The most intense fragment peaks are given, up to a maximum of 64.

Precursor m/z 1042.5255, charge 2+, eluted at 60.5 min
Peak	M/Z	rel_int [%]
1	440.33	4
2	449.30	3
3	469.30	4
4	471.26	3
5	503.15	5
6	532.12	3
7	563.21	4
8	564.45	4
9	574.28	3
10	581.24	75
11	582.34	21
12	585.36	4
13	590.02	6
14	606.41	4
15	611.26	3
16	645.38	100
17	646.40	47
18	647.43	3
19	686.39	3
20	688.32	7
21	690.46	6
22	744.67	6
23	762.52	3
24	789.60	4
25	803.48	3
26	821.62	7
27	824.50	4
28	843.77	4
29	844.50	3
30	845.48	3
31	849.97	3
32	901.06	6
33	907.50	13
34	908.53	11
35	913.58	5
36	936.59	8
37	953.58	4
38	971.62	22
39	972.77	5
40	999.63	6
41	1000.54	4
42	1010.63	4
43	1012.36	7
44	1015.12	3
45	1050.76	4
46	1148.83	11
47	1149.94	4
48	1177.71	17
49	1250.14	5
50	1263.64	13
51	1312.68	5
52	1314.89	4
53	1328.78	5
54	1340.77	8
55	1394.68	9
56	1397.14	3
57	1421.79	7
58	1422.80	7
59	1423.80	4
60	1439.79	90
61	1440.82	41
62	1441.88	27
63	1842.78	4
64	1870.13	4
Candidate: SKLSEYLDIQYVPPEM[+15.9949]R [90%]
Modifications: oxidation on M16
Share of listed intensity explained: 52%
Cleavages seen: 5 of 16
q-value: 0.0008
Precursor neutral mass: 2083.036 Da
Stretches of unproven order: S1-L7, I9-Q10, P13-R17
Fragment assignments: {"y(5)": 645.38, "b(12)": 1439.79, "y(5) 13C": 646.40, "b(12) 13C": 1440.82, "b(10)": 1177.71, "y(10)": 1263.64, "y(7)": 907.50, "y(9)": 1148.83, "b(8)": 936.59, "b(11)": 1340.77, "b(7)": 821.62, "b(12)-H2O": 1421.79, "b(6)-H2O": 690.46, "y(9) 13C": 1149.94, "b(7)-H2O": 803.48}

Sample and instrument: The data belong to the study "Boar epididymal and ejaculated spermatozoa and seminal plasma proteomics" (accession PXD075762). The sample was taken from Sus scrofa domesticus. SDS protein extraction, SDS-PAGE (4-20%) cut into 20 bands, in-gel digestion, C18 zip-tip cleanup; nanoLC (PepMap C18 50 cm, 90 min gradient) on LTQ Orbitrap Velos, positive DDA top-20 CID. Sample details: strain: Pietrain; material: epididymal spermatozoa; health: mature fertile; fraction: gel band 20; extract: SDS extraction, SDS-PAGE in-gel tryptic digest. Proteolysis: trypsin. Acquisition: CID on LTQ Orbitrap Velos. Fragment masses are of low resolution, good to about 0.5 m/z.